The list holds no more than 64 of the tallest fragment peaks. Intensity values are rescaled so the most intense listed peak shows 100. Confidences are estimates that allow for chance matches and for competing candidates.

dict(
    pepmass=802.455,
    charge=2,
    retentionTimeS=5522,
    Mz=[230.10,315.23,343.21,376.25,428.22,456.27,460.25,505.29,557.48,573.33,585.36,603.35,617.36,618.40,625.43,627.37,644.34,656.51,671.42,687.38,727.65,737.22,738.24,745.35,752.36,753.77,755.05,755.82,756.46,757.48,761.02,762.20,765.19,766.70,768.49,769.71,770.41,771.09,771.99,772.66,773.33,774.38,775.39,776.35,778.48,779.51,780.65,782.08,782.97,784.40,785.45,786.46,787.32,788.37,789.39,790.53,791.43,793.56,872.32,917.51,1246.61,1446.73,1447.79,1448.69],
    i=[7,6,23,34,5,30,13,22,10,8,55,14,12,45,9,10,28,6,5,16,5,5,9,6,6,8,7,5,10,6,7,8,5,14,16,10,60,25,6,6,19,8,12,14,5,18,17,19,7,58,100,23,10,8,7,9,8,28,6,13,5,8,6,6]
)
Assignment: [TMT6plex]-QTLDELNQGK[TMT6plex], probability 0.90
PTMs: a TMT 6/10/11-plex tag on the N-terminus and a TMT 6/10/11-plex tag on K10; Chemical formula: C63[13C]8H120N16[15N]2O23; Share of listed intensity explained: 10%; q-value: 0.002; Species: Mus musculus; Order not fixed by the main ion series: L3-D4, E5-G9
Assigned peaks: 376.25 y1; 573.33 y8(2+); 687.38 b4; 793.56 p-18(2+); 917.51 y6; 1246.61 y9

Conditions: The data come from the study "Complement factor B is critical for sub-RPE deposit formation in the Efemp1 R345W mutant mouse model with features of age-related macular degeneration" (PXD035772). The sample derives from Mus musculus. Whole eyes minus lens; reduction, alkylation, ethanol-chloroform precipitation, trypsin digestion, TMT11 labelling, pooled, high-pH reversed-phase fractionation into 12 fractions, SPS-MS3 on Orbitrap Fusion Lumos. Proteolytic enzyme: trypsin. Fragmentation by CID; spectra measured on Orbitrap Fusion Lumos. Fragment tolerance: 0.5 m/z.